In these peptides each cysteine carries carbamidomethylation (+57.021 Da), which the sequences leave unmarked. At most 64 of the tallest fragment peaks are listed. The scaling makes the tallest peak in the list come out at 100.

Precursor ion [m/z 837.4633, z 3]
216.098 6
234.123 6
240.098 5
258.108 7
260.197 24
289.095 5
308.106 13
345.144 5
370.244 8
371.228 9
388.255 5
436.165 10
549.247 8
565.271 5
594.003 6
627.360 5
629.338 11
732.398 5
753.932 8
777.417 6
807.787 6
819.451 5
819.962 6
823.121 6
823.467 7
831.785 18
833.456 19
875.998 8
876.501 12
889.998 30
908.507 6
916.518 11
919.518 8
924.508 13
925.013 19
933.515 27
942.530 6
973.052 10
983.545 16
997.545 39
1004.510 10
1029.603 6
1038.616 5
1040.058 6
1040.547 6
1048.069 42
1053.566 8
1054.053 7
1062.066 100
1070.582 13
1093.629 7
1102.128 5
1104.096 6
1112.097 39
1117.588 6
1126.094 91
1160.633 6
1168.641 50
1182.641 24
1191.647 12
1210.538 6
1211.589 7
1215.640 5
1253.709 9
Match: FCQLLWRPRPPTLLSQEQIK (0.99)
Mods: only the fixed ones; Calculated mass: 2509.3628 Da; Backbone bonds with an ion: 12 of 19; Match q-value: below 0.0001; Order taken from the database: F1-C2, L5-R7, P8-R9, P10-L13
Peak annotations: 1062.066 (b17^2), 1126.094 (b18^2), 997.545 (b16^2), 889.998 (b14^2), 933.515 (b15^2), 260.197 (y2), 1182.641 (b19^2), 833.456 (b13^2), 925.013 (b15-H2O^2 isotope), 831.785 (p-NH3^3), 924.508 (b15-H2O^2), 308.106 (b2), 629.338 (b9^2), 916.518 (y15-NH3^2), 436.165 (b3), 973.052 (y16-NH3^2), 1004.510 (b7), 371.228 (y3-NH3), 1253.709 (y11), 549.247 (b4), 753.932 (y13^2), 370.244 (y3-H2O), 258.108 (int(QE)), 823.467 (y14-NH3^2), 1093.629 (y18-NH3^2), 1117.588 (b18-NH3^2), 1029.603 (y17-NH3^2), 216.098 (int(SQ)), 1102.128 (y18^2), 388.255 (y3), 240.098 (int(QE-H2O)), 289.095 (int(CQ)), 627.360 (y11^2)

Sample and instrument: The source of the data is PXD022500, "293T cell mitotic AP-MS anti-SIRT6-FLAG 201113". The sample is from Homo sapiens. Sample details: strain: HEK293T; material: cells; treatment: paclitaxel (mitotic arrest); time: mitosis; medium: DMEM with 10% fetal bovine serum; extract: anti-FLAG immunoprecipitation, in-gel digest. Cleaved with trypsin. MS2 spectra: HCD, acquired on Q Exactive HF.